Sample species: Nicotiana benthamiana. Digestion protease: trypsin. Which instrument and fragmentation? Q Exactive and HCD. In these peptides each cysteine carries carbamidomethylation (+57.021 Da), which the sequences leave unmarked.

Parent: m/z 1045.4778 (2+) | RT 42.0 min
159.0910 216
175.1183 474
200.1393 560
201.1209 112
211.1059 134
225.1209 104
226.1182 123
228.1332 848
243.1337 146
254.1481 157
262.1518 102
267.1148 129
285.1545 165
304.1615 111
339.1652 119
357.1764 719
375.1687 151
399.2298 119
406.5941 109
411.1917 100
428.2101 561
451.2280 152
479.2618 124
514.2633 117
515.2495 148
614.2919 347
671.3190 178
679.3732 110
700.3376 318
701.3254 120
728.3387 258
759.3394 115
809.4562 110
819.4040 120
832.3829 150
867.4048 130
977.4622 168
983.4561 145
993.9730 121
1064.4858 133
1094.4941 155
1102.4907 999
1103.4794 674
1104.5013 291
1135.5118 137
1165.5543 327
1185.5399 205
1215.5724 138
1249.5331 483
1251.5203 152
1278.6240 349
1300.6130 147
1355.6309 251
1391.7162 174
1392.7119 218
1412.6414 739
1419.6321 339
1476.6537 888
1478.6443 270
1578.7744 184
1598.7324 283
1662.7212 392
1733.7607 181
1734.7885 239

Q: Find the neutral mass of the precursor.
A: With 1.00728 as the proton mass, (m/z − 1.00728) × 2 = 2088.941 Da.

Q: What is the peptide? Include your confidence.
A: NLEAWGGLM[Oxidation]GPGYNYFER (confidence 99%)

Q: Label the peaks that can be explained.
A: 159.0910 immonium W | 175.1183 y1 | 200.1393 a2 | 211.1059 b2-NH3 | 225.1209 internal-LE-H2O | 228.1332 b2 | 243.1337 internal-LE | 304.1615 y2 | 339.1652 b3-H2O | 357.1764 b3 | 375.1687 internal-GGLM[Oxidation] | 411.1917 b4-NH3 | 428.2101 b4 | 451.2280 y3 | 614.2919 b5 | 671.3190 b6 | 700.3376 a7 | 701.3254 y12-H2O++ | 728.3387 b7 | 1102.4907 y9 | 1249.5331 y10 | 1355.6309 y12-CH4SO | 1419.6321 y12 | 1476.6537 b14 | 1598.7324 y14-CH4SO | 1662.7212 y14 | 1733.7607 y15

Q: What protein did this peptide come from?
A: Uncharacterized protein LOC104246289 (LOC104246289, A0A1U7YB80, Nicotiana sylvestris), residues 69 to 86; it is shared, with other genes numbering 3.

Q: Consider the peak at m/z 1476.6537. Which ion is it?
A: The signal at m/z 1476.6537 is annotated b14: the first 14 residues (NLEAWGGLMGPGYN), charge 1+.

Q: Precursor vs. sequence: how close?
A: The error is +2.2 ppm, given a calculated m/z of 1045.4755.